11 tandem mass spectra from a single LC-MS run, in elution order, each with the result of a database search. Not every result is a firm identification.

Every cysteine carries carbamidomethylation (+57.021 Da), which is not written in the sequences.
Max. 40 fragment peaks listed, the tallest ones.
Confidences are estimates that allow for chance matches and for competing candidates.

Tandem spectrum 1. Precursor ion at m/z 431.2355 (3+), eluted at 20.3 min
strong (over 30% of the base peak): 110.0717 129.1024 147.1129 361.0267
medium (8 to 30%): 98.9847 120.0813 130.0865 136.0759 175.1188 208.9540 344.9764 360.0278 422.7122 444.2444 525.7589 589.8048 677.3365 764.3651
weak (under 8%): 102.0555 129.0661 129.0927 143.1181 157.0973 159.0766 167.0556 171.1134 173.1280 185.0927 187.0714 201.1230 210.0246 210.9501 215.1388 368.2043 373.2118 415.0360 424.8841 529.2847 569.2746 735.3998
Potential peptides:
  LKGEEYKAPEK (0.95)
Molecular formula: C58H94N14O19 | Precursor error: +2.1 ppm | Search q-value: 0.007 | Protein match: Elongation factor Ts, mitochondrial (WBGene00115191, A0A2A6C1E5) | Organism: Pristionchus pacificus | Residues the ladder does not order: G3-E5, Y6-K7, P9-E10
Peak labels: 129.1024 -> y1-H2O, 147.1129 -> y1, 525.7589 -> y9^2+, 589.8048 -> y10^2+, 130.0865 -> y1-NH3, 136.0759 -> immonium Y, 444.2444 -> y4, 102.0555 -> immonium E, 368.2043 -> y6^2+, 373.2118 -> y3, 735.3998 -> y6

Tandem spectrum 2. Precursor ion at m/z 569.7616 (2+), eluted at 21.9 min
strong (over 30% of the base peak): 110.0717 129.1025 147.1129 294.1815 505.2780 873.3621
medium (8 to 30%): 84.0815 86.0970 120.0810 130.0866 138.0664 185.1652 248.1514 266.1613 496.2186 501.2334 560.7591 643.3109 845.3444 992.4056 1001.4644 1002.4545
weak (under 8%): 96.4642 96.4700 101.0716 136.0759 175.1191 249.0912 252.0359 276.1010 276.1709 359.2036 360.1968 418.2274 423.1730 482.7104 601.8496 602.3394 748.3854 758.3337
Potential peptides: no reliable match

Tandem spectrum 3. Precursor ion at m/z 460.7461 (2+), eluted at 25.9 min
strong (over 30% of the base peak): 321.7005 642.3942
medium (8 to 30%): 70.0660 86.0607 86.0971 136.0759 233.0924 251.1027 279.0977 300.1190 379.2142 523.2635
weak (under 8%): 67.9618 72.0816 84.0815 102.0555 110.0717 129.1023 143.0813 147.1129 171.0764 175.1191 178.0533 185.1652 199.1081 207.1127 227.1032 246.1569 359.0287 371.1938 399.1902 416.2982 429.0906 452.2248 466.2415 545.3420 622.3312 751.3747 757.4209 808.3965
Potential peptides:
  YDPELKR (0.80)
Peak labels: 321.7005 -> y5^2+, 642.3942 -> y5, 136.0759 -> immonium Y, 251.1027 -> a2, 279.0977 -> b2, 86.0971 -> immonium L/I, 70.0660 -> immonium P, 379.2142 -> y6^2+, 416.2982 -> y3, 175.1191 -> y1, 84.0815 -> immonium K-NH3, 545.3420 -> y4, 227.1032 -> int(PE), 757.4209 -> y6, 102.0555 -> immonium E, 199.1081 -> int(PE-CO)

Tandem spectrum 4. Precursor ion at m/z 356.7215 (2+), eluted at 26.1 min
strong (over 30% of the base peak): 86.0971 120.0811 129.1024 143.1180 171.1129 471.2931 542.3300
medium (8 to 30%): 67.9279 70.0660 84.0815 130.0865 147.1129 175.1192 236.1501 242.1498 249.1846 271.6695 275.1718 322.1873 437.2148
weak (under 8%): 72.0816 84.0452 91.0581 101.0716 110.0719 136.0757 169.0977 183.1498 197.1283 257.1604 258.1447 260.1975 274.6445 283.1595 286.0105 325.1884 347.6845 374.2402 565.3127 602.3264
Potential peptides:
  GLAPVQK (0.80)
Peak labels: 143.1180 -> a2, 171.1129 -> b2, 86.0971 -> immonium L/I, 129.1024 -> y1-H2O, 542.3300 -> y5, 471.2931 -> y4, 84.0815 -> immonium K-NH3, 147.1129 -> y1, 236.1501 -> y4^2+, 70.0660 -> immonium P, 275.1718 -> y2, 130.0865 -> y1-NH3, 271.6695 -> y5^2+, 242.1498 -> b3, 72.0816 -> immonium V, 258.1447 -> y2-NH3, 197.1283 -> int(PV), 325.1884 -> int(PVQ), 101.0716 -> immonium Q, 257.1604 -> y2-H2O, 84.0452 -> immonium Q-NH3, 169.0977 -> int(AP), 374.2402 -> y3

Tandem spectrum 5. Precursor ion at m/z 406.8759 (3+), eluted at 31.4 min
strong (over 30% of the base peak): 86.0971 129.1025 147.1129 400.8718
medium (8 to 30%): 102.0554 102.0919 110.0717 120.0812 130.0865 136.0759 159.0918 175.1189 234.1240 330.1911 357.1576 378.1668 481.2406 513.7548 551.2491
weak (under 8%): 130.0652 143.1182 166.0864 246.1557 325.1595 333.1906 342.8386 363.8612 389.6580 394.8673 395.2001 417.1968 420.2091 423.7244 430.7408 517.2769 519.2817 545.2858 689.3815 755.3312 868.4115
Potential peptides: not identified

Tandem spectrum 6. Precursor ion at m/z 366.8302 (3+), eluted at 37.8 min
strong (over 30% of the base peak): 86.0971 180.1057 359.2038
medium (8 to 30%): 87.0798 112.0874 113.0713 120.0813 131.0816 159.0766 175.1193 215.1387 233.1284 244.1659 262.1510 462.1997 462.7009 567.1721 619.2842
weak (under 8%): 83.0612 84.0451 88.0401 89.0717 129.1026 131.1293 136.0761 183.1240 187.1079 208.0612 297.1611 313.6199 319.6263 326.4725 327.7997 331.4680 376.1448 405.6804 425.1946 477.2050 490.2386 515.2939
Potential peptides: not identified

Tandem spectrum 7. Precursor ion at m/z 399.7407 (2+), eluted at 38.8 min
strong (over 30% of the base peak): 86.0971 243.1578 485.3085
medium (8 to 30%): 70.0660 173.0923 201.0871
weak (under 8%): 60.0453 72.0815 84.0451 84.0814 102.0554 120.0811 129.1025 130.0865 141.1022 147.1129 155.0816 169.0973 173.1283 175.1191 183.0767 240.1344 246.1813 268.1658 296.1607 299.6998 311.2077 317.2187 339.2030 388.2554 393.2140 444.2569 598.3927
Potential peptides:
  EALPAAVK (0.98)
Molecular formula: C36H63N9O11 | Precursor error: +2.7 ppm | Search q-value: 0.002 | Protein match: Uncharacterized protein (WBGene00098367, A0A2A6C6W1) | Organism: Pristionchus pacificus | Residues the ladder does not order: E1-A2
Peak labels: 86.0971 -> immonium L/I, 243.1578 -> y5^2+, 485.3085 -> y5, 70.0660 -> immonium P, 201.0871 -> b2, 173.0923 -> a2, 240.1344 -> int(PAA), 147.1129 -> y1, 339.2030 -> int(PAAV), 183.0767 -> b2-H2O, 388.2554 -> y4, 102.0554 -> a1, 317.2187 -> y3, 246.1813 -> y2, 598.3927 -> y6, 129.1025 -> y1-H2O, 299.6998 -> y6^2+, 169.0973 -> int(PA), 72.0815 -> immonium V, 130.0865 -> y1-NH3, 84.0451 -> immonium E-H2O, 84.0814 -> immonium K-NH3, 296.1607 -> b3-H2O, 141.1022 -> int(PA-CO), 393.2140 -> b4-H2O

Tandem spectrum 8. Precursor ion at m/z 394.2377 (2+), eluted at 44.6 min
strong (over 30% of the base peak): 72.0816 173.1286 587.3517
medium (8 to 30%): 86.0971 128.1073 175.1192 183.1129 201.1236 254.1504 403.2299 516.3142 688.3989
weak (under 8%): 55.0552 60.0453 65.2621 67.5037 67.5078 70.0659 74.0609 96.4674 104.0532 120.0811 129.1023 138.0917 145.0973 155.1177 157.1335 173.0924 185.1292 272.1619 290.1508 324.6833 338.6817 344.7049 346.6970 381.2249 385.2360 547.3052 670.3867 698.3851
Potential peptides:
  VTALLDR (0.95)
Molecular formula: C34H62N10O11 | Precursor error: +1.1 ppm | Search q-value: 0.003 | Protein match: deoxyribose-phosphate aldolase (WBGene00099646, A0A2A6B3S2) | Organism: Pristionchus pacificus | Residues the ladder does not order: L5-D6
Peak labels: 72.0816 -> immonium V, 587.3517 -> y5, 173.1286 -> a2, 688.3989 -> y6, 201.1236 -> b2, 86.0971 -> immonium L/I, 516.3142 -> y4, 175.1192 -> y1, 403.2299 -> y3, 183.1129 -> b2-H2O, 254.1504 -> b3-H2O, 173.0924 -> int(TA), 74.0609 -> immonium T, 145.0973 -> int(TA-CO), 157.1335 -> int(AL-CO), 185.1292 -> int(AL), 272.1619 -> b3, 670.3867 -> y6-H2O, 385.2360 -> p-H2O^2+, 344.7049 -> y6^2+

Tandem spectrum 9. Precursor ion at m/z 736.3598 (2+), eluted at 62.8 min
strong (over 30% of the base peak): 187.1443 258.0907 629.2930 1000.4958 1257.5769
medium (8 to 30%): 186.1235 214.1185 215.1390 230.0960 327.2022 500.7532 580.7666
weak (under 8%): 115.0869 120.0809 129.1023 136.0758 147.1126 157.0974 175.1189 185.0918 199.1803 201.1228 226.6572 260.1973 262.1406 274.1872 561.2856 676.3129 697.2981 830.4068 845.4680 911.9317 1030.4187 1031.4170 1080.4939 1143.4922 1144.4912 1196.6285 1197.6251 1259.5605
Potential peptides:
  TIPCPQVDGIEDK (0.98)
Molecular formula: C62H102N16O23S | Precursor error: +1.8 ppm | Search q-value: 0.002 | Protein match: Uncharacterized protein (WBGene00109023, A0A2A6B6K1) | Organism: Pristionchus pacificus | Residues the ladder does not order: T1-I2, P5-V7, G9-E11
Peak labels: 629.2930 -> y11^2+, 258.0907 -> int(PC), 1000.4958 -> y9, 187.1443 -> a2, 1257.5769 -> y11, 230.0960 -> int(PC-CO), 500.7532 -> y9^2+, 215.1390 -> b2, 580.7666 -> y10^2+, 561.2856 -> y5, 129.1023 -> y1-H2O, 147.1126 -> y1, 262.1406 -> y2, 1144.4912 -> y10-NH3 isotope, 676.3129 -> y6, 1143.4922 -> y10-NH3, 697.2981 -> int(PCPQVD)

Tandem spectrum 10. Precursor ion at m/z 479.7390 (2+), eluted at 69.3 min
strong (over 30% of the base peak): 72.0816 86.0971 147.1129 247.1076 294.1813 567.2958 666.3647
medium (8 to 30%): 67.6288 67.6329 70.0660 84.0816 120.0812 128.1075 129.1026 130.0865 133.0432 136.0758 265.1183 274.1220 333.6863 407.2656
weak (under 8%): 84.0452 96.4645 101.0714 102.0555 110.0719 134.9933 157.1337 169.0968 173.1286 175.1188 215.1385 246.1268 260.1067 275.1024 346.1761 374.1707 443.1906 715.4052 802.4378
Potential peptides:
  EYVCIFK (0.95)
Molecular formula: C45H67N9O12S | Precursor error: +0.5 ppm | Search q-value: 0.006 | Protein match: Palmitoyl-protein thioesterase 1 (WBGene00283103, A0A2A6CHW5) | Organism: Pristionchus pacificus | Residues the ladder does not order: E1-Y2
Peak labels: 72.0816 -> immonium V, 567.2958 -> y4, 86.0971 -> immonium L/I, 294.1813 -> y2, 147.1129 -> y1, 666.3647 -> y5, 136.0758 -> immonium Y, 265.1183 -> a2, 133.0432 -> immonium C(cam), 120.0812 -> immonium F, 129.1026 -> y1-H2O, 407.2656 -> y3, 274.1220 -> int(CI), 130.0865 -> y1-NH3, 84.0816 -> immonium K-NH3, 333.6863 -> y5^2+, 275.1024 -> b2-H2O, 102.0555 -> a1, 246.1268 -> int(CI-CO), 374.1707 -> b3-H2O, 84.0452 -> immonium E-H2O, 260.1067 -> int(VC)

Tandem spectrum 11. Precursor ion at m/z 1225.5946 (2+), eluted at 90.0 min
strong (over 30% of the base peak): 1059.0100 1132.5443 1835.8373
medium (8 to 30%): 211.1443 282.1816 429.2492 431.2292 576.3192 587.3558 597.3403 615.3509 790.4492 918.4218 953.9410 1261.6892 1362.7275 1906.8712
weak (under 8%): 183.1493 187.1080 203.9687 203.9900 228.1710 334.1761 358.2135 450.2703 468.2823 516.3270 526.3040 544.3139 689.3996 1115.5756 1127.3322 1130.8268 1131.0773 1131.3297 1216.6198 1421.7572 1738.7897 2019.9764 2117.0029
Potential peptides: no peptide assigned

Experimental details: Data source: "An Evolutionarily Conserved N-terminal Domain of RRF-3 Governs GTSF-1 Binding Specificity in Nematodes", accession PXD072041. Organisms in this study: Caenorhabditis briggsae and Pristionchus pacificus. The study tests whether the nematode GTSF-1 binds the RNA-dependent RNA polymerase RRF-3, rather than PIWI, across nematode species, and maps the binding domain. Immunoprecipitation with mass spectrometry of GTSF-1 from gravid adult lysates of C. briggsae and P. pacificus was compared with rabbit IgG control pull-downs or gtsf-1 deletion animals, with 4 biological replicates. Gravid adult lysate immunoprecipitation; short SDS-PAGE run, in-gel trypsin digestion, StageTip desalting; nano-LC C18 94 min gradient on Q Exactive Plus, top 10 data-dependent acquisition, label-free quantification with MaxQuant. The sample: material: whole animals (gravid adults); genotype: wild type; treatment: IgG control (rabbit IgG); time: adult; extract: immunoprecipitation. The digestion used trypsin. Spectra were recorded on Q Exactive Plus using HCD fragmentation.